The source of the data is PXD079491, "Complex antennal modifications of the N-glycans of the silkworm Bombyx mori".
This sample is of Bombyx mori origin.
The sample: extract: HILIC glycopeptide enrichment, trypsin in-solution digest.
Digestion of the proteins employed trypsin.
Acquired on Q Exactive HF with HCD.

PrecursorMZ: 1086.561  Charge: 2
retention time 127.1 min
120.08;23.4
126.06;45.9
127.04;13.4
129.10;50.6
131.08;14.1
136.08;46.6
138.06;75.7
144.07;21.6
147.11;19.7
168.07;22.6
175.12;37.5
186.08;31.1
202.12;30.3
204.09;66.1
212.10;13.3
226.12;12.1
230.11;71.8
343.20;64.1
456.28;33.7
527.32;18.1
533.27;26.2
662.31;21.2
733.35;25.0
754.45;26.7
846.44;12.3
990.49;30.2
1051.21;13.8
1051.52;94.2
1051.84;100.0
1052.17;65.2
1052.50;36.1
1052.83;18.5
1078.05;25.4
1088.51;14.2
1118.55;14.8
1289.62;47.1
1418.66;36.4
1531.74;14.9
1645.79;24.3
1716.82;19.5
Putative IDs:
1) [+57.0215]-TALLANLEGNQGSLAETQER, fair
Assigned peaks: 230.11: b2+, 343.20: b3+, 1289.62: y12+, 175.12: y1+, 1418.66: y13+, 456.28: b4+, 202.12: a2+, 990.49: y9+, 754.45: b7+, 533.27: y4+, 1078.05: prec-NH3++, 733.35: y6+, 1645.79: y15+, 662.31: y5+, 1716.82: y16+, 527.32: b5+, 1531.74: y14+, 1118.55: y10+, 131.08: a1+, 212.10: b2-H2O+, 846.44: y7+